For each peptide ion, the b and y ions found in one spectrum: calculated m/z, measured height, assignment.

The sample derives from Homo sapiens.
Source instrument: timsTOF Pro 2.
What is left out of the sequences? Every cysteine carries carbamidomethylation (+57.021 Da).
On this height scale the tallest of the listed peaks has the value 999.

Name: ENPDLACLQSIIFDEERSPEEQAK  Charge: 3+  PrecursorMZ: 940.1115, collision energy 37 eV
244.093 / 589 b2
569.257 / 522 b5
601.786 / 261 y10++
640.294 / 142 b6
701.346 / 164 y6
732.834 / 738 y12++
788.378 / 142 y7
789.376 / 515 y13++
845.918 / 515 y14++
889.434 / 485 y15++
913.408 / 216 b8
944.480 / 805 y8
1010.005 / 395 y17++
1073.522 / 253 y9
1090.020 / 410 y18++
1125.539 / 999 y19++
1182.081 / 649 y20++
1239.594 / 403 y21++
1288.121 / 842 y22++

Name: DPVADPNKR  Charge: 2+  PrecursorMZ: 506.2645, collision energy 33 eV
213.087 / 862 b2
312.155 / 640 b3
514.310 / 999 y4
629.337 / 452 y5
700.374 / 427 y6
799.442 / 376 y7

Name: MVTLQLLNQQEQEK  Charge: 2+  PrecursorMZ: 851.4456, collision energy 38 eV
231.116 / 206 b2
332.164 / 242 b3
404.214 / 739 y3
445.248 / 303 b4
533.257 / 999 y4
573.307 / 54 b5
661.315 / 333 y5
686.391 / 388 b6
789.374 / 285 y6
799.475 / 424 b7
903.417 / 557 y7
913.518 / 145 b8
1016.501 / 678 y8
1041.576 / 151 b9
1129.585 / 272 y9
1257.643 / 121 y10
1370.727 / 127 y11
1471.775 / 61 y12

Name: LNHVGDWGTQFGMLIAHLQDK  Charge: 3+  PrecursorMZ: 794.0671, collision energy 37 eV
262.140 / 472 y2
320.674 / 547 y5++
356.193 / 403 y6++
365.193 / 283 b3
390.198 / 358 y3
412.735 / 442 y7++
464.262 / 477 b4
469.277 / 512 y8++
490.733 / 418 b9++
503.282 / 442 y4
521.283 / 229 b5
534.797 / 298 y9++
554.762 / 278 b10++
563.308 / 288 y10++
636.310 / 293 b6
636.842 / 398 y11++
640.341 / 999 y5
656.807 / 273 b12++
711.378 / 313 y6
722.327 / 626 b13++
822.389 / 119 b7
824.462 / 422 y7
872.946 / 472 y15++
879.411 / 273 b8
930.459 / 169 y16++
937.547 / 244 y8
939.459 / 159 b17++
958.970 / 522 y17++
980.458 / 224 b9
996.001 / 338 b18++
1008.504 / 418 y18++
1068.587 / 119 y9
1077.033 / 328 y19++
1108.517 / 55 b10
1125.609 / 229 y10
1272.677 / 144 y11
1400.735 / 109 y12
1556.731 / 45 b14

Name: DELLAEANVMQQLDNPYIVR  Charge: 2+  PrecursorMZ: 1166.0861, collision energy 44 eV
471.245 / 870 b4
542.282 / 854 b5
647.388 / 725 y5
761.430 / 999 y6
856.405 / 419 b8
876.457 / 790 y7
989.541 / 387 y8
1660.848 / 709 y14

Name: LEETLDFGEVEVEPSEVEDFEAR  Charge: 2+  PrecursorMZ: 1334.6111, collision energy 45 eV
522.267 / 476 y4
637.294 / 453 y5
701.335 / 441 b6
766.337 / 999 y6
994.448 / 813 y8
1178.532 / 441 y10
1307.575 / 500 y11
1361.647 / 488 b12
1406.643 / 430 y12

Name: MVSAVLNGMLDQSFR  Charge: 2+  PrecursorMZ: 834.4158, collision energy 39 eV
231.116 / 516 b2
318.148 / 379 b3
322.187 / 297 y2
389.185 / 327 b4
409.219 / 193 y3
488.254 / 594 b5
537.278 / 346 y4
601.338 / 232 b6
652.305 / 353 y5
715.381 / 72 b7
765.389 / 493 y6
772.402 / 215 b8
896.429 / 180 y7
903.443 / 29 b9
953.451 / 238 y8
1016.527 / 147 b10
1067.494 / 307 y9
1180.578 / 999 y10
1259.612 / 78 b12
1279.646 / 284 y11
1346.644 / 101 b13
1350.683 / 137 y12
1437.715 / 121 y13

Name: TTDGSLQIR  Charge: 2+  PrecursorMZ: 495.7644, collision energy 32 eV
288.203 / 655 y2
529.346 / 710 y4
616.378 / 211 y5
673.399 / 999 y6
788.426 / 810 y7
889.474 / 599 y8

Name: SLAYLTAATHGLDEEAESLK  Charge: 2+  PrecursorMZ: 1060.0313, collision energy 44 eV
347.229 / 899 y3
435.224 / 383 b4
547.309 / 799 y5
548.308 / 150 b5
676.351 / 450 y6
720.393 / 999 b7
805.394 / 433 y7
920.421 / 716 y8
1029.536 / 216 b10
1090.526 / 782 y10
1199.642 / 583 b12
1227.585 / 333 y11
1328.633 / 150 y12
1399.670 / 599 y13

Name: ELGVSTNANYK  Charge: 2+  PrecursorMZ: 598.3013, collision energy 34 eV
310.176 / 438 y2
424.219 / 410 y3
495.256 / 424 y4
609.299 / 308 y5
710.347 / 999 y6
797.379 / 671 y7
896.447 / 342 y8
953.469 / 814 y9
1066.553 / 226 y10

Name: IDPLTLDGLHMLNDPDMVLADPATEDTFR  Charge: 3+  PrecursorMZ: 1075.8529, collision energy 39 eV
423.235 / 91 y3
936.442 / 565 y8
946.450 / 686 b17++
995.984 / 928 b18++
1051.469 / 999 y9
1052.526 / 626 b19++
1075.578 / 464 b10
1122.506 / 414 y10
1145.558 / 474 b21++
1235.590 / 484 y11